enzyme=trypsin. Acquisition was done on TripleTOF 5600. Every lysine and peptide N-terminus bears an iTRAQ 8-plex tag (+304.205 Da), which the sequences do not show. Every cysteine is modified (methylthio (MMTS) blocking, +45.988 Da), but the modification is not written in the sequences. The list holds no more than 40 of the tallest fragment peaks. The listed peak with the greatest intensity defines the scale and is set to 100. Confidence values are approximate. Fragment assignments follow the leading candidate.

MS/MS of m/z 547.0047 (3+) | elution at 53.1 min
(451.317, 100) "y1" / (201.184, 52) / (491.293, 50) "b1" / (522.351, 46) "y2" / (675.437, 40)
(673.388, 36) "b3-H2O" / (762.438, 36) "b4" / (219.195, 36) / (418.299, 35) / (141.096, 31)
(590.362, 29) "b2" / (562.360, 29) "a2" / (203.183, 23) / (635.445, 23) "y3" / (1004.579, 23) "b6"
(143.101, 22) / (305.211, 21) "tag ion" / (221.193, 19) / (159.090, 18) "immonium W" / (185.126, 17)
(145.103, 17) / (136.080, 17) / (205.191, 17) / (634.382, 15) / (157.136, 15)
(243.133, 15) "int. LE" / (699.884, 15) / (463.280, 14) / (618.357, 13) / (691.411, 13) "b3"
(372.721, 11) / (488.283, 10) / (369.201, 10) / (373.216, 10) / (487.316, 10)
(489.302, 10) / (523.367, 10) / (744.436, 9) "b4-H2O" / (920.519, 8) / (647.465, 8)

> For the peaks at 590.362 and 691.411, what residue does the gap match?
Delta = 101.049; match: threonine (T) (residue mass 101.048).

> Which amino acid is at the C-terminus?
Lysine, K.

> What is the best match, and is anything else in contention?
WVTALELAK, probability 99%